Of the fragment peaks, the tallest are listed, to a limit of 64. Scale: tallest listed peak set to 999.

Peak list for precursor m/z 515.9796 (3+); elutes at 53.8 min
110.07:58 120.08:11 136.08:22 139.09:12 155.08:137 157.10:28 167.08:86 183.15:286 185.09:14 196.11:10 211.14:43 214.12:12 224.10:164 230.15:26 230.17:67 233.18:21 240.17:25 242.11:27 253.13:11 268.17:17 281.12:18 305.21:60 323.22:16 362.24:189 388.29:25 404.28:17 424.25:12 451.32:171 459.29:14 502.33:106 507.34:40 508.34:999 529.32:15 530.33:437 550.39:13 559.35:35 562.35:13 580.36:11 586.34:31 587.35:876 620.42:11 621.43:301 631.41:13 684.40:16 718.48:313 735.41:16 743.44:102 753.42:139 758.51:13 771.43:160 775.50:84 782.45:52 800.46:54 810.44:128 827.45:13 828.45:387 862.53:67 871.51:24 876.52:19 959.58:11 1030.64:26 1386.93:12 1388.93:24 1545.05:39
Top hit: (tmtpro)-GPAGPSGPIGK(tmtpro) - 0.99
Chemical formula: C57[13C]14H118N14[15N]4O19; Calculated mass: 1544.9172 Da; Precursor mass error: -0.1 ppm; Explained intensity: 88%; Bond coverage: 10 of 10; Protein: Collagen alpha-2(I) chain (Col1a2, P02466); Residues: 1060-1070; Species: Rattus norvegicus; Measured neutral mass: 1544.917 Da; Stretches of unproven order: none
Labelled peaks: 155.08 int(GP); 157.10 int(PS-CO); 167.08 int(PS-H2O); 183.15 int(PI-CO); 185.09 int(PS); 211.14 int(PI); 224.10 int(GPS-H2O); 242.11 int(GPS); 268.17 int(GPI); 305.21 whole tag; 362.24 b1; 451.32 y1; 459.29 b2; 502.33 a3; 508.34 y2; 530.33 b3; 559.35 a4; 587.35 b4; 621.43 y3; 684.40 b5; 718.48 y4; 743.44 a6; 753.42 b6-H2O; 771.43 b6; 775.50 y5; 800.46 a7; 810.44 b7-H2O; 828.45 b7; 862.53 y6; 959.58 y7

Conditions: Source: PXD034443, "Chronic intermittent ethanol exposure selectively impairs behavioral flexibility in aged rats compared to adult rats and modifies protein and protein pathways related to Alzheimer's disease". Derived from Rattus norvegicus. Experimental condition: material: hippocampus; time: young adult (8 weeks old at start); tmt mix: ethanol gavage and water gavage rats; fraction: 8. The digest was prepared with trypsin. Which instrument? Q Exactive HF.